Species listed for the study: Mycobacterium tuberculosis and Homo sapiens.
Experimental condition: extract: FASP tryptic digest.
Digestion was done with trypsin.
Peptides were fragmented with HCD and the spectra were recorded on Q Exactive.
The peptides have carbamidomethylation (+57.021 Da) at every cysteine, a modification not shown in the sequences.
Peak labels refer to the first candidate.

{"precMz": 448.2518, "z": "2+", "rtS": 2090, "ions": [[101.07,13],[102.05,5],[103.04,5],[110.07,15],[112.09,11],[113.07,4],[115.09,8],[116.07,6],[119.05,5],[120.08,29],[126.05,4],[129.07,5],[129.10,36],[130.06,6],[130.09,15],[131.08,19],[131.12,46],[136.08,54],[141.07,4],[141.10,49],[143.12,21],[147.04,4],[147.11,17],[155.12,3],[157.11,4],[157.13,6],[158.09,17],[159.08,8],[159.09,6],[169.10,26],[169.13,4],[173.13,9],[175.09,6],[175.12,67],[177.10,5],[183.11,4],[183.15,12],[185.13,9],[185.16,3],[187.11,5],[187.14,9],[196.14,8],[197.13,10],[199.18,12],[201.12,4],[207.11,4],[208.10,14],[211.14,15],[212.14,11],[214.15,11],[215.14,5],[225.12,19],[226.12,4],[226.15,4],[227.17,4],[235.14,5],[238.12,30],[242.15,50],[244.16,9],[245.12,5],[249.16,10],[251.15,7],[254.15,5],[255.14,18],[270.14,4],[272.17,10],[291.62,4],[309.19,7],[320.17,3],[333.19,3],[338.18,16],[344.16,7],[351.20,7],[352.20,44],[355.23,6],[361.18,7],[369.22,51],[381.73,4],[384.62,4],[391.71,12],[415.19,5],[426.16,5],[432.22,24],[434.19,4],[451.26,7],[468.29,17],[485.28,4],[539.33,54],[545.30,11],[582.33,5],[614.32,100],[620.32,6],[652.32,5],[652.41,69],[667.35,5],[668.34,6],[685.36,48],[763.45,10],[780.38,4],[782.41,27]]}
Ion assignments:
175.12  y1
272.17  y2
369.22  y3
468.29  y4
582.33  y5
782.41  y7
391.71  y7^2
185.13  b2
157.11  y1-18
158.09  y1-17
255.14  y2-17
352.20  y3-17
451.26  y4-17
157.13  a2
102.05  immonium E
112.09  immonium R-17
Proposed sequence: LAENVPPR
Reliability: very strong
Formula: C39H66N12O12
Calculated monoisotopic mass: 894.4923 Da
Error: -3.6 ppm
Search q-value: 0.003